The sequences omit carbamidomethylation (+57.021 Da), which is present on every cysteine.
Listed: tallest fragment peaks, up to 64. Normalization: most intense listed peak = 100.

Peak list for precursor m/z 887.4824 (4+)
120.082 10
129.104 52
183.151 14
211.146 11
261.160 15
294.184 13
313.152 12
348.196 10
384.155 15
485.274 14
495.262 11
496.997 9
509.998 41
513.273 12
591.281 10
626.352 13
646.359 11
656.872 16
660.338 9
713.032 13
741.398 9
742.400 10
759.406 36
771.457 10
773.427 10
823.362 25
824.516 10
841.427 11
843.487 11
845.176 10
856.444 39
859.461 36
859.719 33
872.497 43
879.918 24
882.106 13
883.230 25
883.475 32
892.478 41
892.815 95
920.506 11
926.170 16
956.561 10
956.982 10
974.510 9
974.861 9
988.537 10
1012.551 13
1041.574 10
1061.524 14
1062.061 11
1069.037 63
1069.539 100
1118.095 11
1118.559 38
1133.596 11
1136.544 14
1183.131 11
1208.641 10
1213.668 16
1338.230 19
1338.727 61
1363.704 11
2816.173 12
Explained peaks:
261.160 → y2 +KN
843.487 → y7
956.561 → y8 +L
1213.668 → y11 +GAE
656.872 → y12++ +V
1069.037 → y21++
713.032 → y21+++
1338.230 → y26++
892.478 → y26+++
974.510 → y28+++ +FV
211.146 → b2 +IP
513.273 → b5 +NTS
626.352 → b6 +L
773.427 → b7 +F
872.497 → b8 +V
1118.095 → b22++
495.262 → b5-H2O
183.151 → a2
485.274 → a5
883.230 → precursor-NH3++++
313.152 → internal-PNT
348.196 → internal-SLF
660.338 → internal-PNTSLF
120.082 → Imm-F
883.475 → precursor-NH3++++ isotope
892.815 → y26+++ isotope
1069.539 → y21++ isotope
Peptide: IPNTSLFVPLTVKPQGPSADGDVGAELTRPLDKN [probable]
Modified residues: none
Chemical formula: C157H256N42O51
Precursor error: +7.8 ppm
Share of listed intensity explained: 48%
Bonds covered: 11 of 33
Source protein: ATP-dependent RNA helicase SUPV3L1, mitochondrial (SUPV3L1, Q8IYB8)
Position in protein: 58-91
Species: Homo sapiens
Precursor neutral mass: 3545.900 Da
Order not fixed by the main ion series: I1-P2, N3-S5, P9-K13, P14-D22, G24-E26, T28-D32, K33-N34

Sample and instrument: Organism(s): Homo sapiens. Precursors were fragmented using HCD.